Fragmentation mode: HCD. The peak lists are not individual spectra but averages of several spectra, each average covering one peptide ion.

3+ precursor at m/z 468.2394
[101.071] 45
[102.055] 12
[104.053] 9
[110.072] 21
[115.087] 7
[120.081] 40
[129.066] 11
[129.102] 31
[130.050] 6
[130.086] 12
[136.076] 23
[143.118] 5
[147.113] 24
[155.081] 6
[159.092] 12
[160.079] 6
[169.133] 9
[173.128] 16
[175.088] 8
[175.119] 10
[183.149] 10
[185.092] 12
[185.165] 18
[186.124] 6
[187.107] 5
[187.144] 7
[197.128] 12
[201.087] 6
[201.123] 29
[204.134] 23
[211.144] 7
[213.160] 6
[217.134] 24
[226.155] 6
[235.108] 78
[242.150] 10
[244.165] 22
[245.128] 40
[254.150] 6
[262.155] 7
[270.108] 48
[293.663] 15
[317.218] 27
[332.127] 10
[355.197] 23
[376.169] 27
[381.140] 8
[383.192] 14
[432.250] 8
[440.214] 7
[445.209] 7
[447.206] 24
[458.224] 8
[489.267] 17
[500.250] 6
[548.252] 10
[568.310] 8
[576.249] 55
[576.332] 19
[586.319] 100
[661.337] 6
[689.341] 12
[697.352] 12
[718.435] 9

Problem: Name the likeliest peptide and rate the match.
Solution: PFMAELQPGDLGK - very high

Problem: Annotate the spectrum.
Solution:
y6 586.319
b5 576.249
int PGD 270.108
Imm-Q 101.071
Imm-F 120.081
b2 245.128
y1-H2O 129.102
b3 376.169
y3 317.218
y1 147.113
a2 217.134
b4 447.206
y2 204.134
y5 489.267
y6^2 293.663
int PGDL 383.192
y7-NH3 697.352
y1-NH3 130.086
Imm-E 102.055
int LQ 242.150
a5 548.252
int MAE 332.127
Imm-M 104.053
y4 432.250
y6-H2O 568.310
int MAEL 445.209
int PGDLG 440.214
int AE 201.087
int PG 155.081
y2-H2O 186.124
y2-NH3 187.107

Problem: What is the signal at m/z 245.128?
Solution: Identity of m/z 245.128: b2 - the first 2 residues (PF), charge 1+.

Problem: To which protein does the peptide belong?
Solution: Ketol-acid reductoisomerase (NADP(+)) (ilvC, P05793), residues 434 to 446.

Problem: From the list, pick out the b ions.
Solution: b2, b3, b4 and b5.